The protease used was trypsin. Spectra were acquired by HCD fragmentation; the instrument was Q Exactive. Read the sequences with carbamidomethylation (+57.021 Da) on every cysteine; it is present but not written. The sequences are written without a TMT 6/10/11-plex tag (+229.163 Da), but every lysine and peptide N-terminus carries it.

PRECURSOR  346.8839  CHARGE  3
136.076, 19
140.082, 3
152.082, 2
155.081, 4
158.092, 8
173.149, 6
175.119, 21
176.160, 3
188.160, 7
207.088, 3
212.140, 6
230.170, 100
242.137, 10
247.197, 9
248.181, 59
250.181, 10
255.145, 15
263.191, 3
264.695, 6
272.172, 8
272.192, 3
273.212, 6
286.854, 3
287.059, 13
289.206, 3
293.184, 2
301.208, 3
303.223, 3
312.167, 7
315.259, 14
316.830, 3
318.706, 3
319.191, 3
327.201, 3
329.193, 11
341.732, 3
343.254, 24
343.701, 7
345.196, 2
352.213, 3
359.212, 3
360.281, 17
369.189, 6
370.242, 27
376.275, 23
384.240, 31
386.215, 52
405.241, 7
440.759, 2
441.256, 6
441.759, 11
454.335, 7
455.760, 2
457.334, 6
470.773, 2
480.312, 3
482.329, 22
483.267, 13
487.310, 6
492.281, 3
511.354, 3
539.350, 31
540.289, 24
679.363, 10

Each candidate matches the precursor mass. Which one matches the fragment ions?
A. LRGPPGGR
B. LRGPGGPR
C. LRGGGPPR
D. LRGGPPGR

B fits best.

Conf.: secure
Assignments: 175.119 [y1], 272.172 [y2], 329.193 [y3], 386.215 [y4], 483.267 [y5], 242.137 [y5(2+)], 540.289 [y6], 343.254 [b1], 250.181 [b2(2+)], 384.240 [b6(2+)], 158.092 [y1-NH3], 255.145 [y2-NH3], 312.167 [y3-NH3], 369.189 [y4-NH3], 679.363 [y7-NH3], 482.329 [b2-NH3], 539.350 [b3-NH3], 318.706 [b4-NH3(2+)], 315.259 [a1], 155.081 [internal GP], 230.170 [intact tag]